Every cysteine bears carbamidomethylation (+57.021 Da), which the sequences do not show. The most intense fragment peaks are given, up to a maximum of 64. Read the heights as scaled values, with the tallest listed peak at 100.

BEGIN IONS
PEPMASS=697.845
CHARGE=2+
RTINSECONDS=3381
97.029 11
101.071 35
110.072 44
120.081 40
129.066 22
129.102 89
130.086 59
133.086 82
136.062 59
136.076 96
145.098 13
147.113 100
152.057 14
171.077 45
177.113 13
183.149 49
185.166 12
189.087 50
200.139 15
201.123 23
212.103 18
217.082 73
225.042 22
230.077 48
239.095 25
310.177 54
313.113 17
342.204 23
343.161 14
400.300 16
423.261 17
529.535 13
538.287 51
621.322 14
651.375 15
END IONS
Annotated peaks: 147.113: y1 +K, 310.177: y2 +Y, 423.261: y3 +L, 538.287: y4 +D, 651.375: y5 +I, 217.082: b2 +TD, 129.102: y1-H2O, 130.086: y1-NH3, 313.113: b3-H2O, 189.087: a2, 230.077: int(DN), 342.204: int(LID), 343.161: int(DNL), 136.076: immonium Y
Rank 1: TDNADNLIDLYK (confidence 99%)
Elemental formula: C60H95N15O23
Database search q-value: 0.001
Protein: Glutamyl-tRNA(Gln) amidotransferase subunit A (gatA, O06491)
Neutral mass: 1393.675 Da

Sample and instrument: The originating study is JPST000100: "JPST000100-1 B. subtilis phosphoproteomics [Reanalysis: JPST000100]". The sample was obtained from Bacillus subtilis. Experimental condition: extract: phosphopeptide enrichment. The protease here was trypsin. Instrument of acquisition: TripleTOF 5600.